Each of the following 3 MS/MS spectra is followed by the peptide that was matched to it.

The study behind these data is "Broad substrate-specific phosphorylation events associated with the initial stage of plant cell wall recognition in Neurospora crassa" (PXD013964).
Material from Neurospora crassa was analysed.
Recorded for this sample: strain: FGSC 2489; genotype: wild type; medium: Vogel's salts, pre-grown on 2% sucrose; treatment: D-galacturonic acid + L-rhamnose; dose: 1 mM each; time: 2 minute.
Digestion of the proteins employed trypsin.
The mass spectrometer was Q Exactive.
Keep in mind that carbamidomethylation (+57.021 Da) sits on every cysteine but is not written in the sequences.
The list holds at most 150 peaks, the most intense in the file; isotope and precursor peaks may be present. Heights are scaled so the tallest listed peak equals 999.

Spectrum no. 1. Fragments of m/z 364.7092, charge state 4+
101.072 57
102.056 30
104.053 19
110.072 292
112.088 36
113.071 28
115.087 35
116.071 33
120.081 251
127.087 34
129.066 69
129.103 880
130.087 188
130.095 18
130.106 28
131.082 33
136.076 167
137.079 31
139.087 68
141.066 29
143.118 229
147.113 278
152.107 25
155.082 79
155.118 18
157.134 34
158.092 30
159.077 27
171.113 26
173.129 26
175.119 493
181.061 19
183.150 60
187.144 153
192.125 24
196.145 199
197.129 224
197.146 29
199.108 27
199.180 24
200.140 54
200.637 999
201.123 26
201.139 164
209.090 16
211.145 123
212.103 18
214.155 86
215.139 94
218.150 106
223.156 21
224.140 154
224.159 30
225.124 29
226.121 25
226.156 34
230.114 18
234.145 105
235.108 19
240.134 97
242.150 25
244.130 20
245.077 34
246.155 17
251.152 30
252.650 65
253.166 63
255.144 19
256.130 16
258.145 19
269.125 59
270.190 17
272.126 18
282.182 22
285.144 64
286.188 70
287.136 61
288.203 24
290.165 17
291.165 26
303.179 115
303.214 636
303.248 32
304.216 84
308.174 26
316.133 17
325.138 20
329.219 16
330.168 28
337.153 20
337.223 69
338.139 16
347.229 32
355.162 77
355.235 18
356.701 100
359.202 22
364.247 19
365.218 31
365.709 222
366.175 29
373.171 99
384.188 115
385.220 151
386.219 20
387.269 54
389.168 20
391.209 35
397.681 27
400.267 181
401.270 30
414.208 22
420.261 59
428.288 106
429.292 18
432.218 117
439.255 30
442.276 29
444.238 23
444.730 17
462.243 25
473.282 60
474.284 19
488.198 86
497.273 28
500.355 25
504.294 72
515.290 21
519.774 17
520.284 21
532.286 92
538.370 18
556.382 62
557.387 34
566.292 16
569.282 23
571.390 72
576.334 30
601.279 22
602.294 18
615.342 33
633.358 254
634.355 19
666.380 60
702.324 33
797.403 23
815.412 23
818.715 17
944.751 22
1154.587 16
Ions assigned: 175.119 y1 | 303.214 y2 | 400.267 y3 | 200.637 y3 2+ | 515.290 y4 | 242.150 b2 | 355.235 b3 | 158.092 y1-NH3 | 286.188 y2-NH3 | 192.125 y3-NH3 2+ | 224.140 b2-H2O | 225.124 b2-NH3 | 337.223 b3-H2O | 439.255 b4-NH3 | 666.380 b6-H2O | 519.774 b9-H2O 2+ | 101.072 a1 | 214.155 a2 | 330.168 TLD internal | 355.162 DEK-H2O internal | 373.171 DEK internal | 488.198 DEKD internal | 102.056 immonium E | 112.088 immonium R-NH3 | 201.139 y3 2+ M+1 | 304.216 y2 M+1 | 401.270 y3 M+1
Leading candidate: QLLTLDEKDPKR (confidence 90%)
Modifications: none
Chemical formula: C63H110N18O21
Monoisotopic mass: 1454.8093 Da

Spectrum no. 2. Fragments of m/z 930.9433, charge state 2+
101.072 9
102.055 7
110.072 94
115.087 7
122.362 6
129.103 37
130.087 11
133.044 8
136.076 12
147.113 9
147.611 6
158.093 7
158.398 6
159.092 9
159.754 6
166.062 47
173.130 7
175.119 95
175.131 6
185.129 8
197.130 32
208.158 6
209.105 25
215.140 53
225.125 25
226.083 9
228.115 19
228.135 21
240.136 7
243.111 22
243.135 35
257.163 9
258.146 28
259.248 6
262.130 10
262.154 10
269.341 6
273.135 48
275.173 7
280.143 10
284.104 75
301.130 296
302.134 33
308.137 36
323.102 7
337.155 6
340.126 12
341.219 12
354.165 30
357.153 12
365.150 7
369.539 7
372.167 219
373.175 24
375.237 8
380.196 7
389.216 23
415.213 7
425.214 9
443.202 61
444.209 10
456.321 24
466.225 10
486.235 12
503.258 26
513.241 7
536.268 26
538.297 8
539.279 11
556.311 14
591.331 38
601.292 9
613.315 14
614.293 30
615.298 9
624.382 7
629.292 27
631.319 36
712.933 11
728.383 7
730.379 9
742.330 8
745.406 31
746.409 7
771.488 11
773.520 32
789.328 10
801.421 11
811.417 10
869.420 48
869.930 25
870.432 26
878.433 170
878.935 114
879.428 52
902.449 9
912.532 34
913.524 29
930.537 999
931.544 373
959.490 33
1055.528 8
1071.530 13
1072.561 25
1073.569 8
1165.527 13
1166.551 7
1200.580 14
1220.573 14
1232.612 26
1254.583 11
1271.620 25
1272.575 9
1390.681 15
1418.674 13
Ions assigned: 147.113 y1 | 275.173 y2 | 389.216 y3 | 503.258 y4 | 631.319 y5 | 730.379 y6 | 801.421 y7 | 959.490 y9 | 1072.561 y10 | 1232.612 y11 | 1418.674 y12 | 301.130 b2 | 372.167 b3 | 443.202 b4 | 629.292 b5 | 789.328 b6 | 129.103 y1-H2O | 130.087 y1-NH3 | 257.163 y2-H2O | 258.146 y2-NH3 | 486.235 y4-NH3 | 614.293 y5-NH3 | 1055.528 y10-NH3 | 273.135 a2 | 601.292 a5 | 209.105 HA internal | 228.135 VQ internal | 243.111 QN internal | 280.143 HAA internal | 357.153 QNN internal | 101.072 immonium Q | 110.072 immonium H | 133.044 immonium C(cam) | 136.076 immonium Y | 159.092 immonium W | 302.134 b2 M+1 | 444.209 b4 M+1 | 615.298 y5-NH3 M+1 | 1073.569 y10 M+1
Leading candidate: YHAAWCLGTAVQNNQK (confidence 99%)
Modifications: only the fixed ones
Chemical formula: C81H121N25O24S
Monoisotopic mass: 1859.8737 Da

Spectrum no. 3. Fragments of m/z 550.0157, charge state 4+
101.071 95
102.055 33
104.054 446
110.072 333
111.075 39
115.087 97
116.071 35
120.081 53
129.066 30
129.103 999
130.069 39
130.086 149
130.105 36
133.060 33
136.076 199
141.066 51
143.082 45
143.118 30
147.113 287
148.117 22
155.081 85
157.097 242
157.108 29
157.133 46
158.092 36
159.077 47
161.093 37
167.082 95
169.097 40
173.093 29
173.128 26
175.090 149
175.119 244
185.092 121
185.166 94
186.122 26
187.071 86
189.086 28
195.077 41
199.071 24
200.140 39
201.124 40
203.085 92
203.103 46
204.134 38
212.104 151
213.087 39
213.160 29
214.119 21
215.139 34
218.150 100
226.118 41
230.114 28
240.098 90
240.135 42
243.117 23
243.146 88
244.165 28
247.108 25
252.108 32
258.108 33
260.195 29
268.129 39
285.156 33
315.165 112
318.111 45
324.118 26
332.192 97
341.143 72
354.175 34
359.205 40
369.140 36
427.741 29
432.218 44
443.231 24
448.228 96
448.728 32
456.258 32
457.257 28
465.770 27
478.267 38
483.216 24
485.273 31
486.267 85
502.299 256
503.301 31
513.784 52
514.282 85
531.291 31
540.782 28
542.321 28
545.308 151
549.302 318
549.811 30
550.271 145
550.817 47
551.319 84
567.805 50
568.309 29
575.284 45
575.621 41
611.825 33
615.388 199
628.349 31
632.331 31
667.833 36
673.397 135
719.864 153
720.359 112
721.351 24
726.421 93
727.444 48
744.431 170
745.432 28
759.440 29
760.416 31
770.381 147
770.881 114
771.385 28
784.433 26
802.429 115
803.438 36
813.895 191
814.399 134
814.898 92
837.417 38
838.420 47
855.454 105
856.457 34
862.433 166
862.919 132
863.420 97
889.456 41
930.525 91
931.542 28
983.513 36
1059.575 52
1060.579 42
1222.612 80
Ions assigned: 175.119 y1 | 432.218 y3 | 545.308 y4 | 673.397 y5 | 802.429 y6 | 930.525 y7 | 465.770 y7 2+ | 1059.575 y8 | 611.825 y9 2+ | 719.864 y11 2+ | 770.381 y12 2+ | 813.895 y13 2+ | 862.433 y14 2+ | 575.284 y14 3+ | 157.097 b2 | 157.108 y1-H2O | 158.092 y1-NH3 | 784.433 y6-H2O | 667.833 y10-NH3 2+ | 129.103 a2 | 318.111 MAD internal | 101.071 immonium Q | 102.055 immonium E | 104.054 immonium M | 136.076 immonium Y | 130.105 a2 M+1 | 575.621 y14 3+ M+1 | 720.359 y11 2+ M+1 | 770.881 y12 2+ M+1 | 771.385 y12 2+ M+2 | 803.438 y6 M+1 | 814.399 y13 2+ M+1 | 814.898 y13 2+ M+2 | 1060.579 y8 M+1
Leading candidate: GVMADPSTSEYEKEKLQER (confidence 99%)
Modifications: none
Chemical formula: C92H149N25O35S
Monoisotopic mass: 2196.0369 Da